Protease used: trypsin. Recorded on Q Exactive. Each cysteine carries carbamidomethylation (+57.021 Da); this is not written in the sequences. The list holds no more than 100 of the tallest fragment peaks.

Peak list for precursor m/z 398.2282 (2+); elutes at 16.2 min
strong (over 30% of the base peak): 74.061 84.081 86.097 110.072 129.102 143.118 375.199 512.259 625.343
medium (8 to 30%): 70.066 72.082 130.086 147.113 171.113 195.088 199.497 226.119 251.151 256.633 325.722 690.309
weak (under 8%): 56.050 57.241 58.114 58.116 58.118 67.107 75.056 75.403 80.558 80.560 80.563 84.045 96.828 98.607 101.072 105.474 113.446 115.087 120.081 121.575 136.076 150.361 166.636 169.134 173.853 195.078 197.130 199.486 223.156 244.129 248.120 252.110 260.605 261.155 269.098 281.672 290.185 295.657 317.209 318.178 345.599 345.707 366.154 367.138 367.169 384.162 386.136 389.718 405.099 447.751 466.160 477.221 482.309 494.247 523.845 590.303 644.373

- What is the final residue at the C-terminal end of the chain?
  K, that is, lysine.

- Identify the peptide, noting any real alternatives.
  #1 GLLHGGNK	very strong

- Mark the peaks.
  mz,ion
84.081,imm. K-NH3
86.097,imm. L/I
110.072,imm. H
129.102,y1-H2O
130.086,y1-NH3
143.118,a2
147.113,y1
171.113,b2
195.088,internal HG
223.156,internal LH-CO
244.129,y2-NH3
248.120,y5-NH3^2
251.151,internal LH
252.110,internal HGG
256.633,y5^2
261.155,y2
318.178,y3
366.154,internal HGGN
375.199,y4
389.718,parent-NH3^2
512.259,y5
625.343,y6